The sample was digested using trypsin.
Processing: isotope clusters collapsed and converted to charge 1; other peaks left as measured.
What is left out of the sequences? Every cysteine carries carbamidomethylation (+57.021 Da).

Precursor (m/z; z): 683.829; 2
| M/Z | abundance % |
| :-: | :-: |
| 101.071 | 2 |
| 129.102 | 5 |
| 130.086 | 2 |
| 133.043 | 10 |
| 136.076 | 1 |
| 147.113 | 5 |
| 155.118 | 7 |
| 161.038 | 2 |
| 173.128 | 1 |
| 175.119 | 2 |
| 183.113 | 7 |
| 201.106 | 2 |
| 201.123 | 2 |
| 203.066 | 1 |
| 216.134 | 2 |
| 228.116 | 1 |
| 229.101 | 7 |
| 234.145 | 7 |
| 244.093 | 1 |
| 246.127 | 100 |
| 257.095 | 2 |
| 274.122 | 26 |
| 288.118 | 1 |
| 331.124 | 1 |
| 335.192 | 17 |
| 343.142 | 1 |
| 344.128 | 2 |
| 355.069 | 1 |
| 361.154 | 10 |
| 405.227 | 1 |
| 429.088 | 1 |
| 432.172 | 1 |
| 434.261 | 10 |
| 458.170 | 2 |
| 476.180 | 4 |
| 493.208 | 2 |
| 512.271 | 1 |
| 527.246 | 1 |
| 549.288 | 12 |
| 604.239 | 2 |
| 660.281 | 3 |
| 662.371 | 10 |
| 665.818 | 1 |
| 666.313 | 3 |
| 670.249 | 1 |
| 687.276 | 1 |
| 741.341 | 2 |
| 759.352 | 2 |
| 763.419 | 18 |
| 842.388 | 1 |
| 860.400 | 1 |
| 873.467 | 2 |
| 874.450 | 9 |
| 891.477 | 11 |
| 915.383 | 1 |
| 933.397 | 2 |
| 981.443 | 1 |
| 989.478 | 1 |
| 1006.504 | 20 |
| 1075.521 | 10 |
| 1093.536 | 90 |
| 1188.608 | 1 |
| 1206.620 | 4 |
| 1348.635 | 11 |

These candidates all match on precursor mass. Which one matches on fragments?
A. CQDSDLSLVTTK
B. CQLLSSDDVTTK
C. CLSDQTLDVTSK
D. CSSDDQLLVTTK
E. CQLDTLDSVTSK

Select C (CLSDQTLDVTSK). b and y ions matched in the spectrum: 2 for A, 2 for B, 16 for C, 2 for D and 6 for E.

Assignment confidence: 99%
Ions assigned: 147.113 = y1, 234.145 = y2, 335.192 = y3, 434.261 = y4, 549.288 = y5, 662.371 = y6, 763.419 = y7, 891.477 = y8, 1006.504 = y9, 1093.536 = y10, 1206.620 = y11, 274.122 = b2, 361.154 = b3, 476.180 = b4, 604.239 = b5, 933.397 = b8, 129.102 = y1-H2O, 130.086 = y1-NH3, 216.134 = y2-H2O, 873.467 = y8-H2O, 874.450 = y8-NH3, 989.478 = y9-NH3, 1075.521 = y10-H2O, 1188.608 = y11-H2O, 343.142 = b3-H2O, 458.170 = b4-H2O, 687.276 = b6-H2O, 915.383 = b8-H2O, 133.043 = a1, 246.127 = a2, 173.128 = LS-CO internal, 183.113 = LS-H2O internal, 201.123 = LS internal, 203.066 = SD internal, 244.093 = DQ internal, 331.124 = SDQ internal, 432.172 = SDQT internal, 101.071 = Imm-Q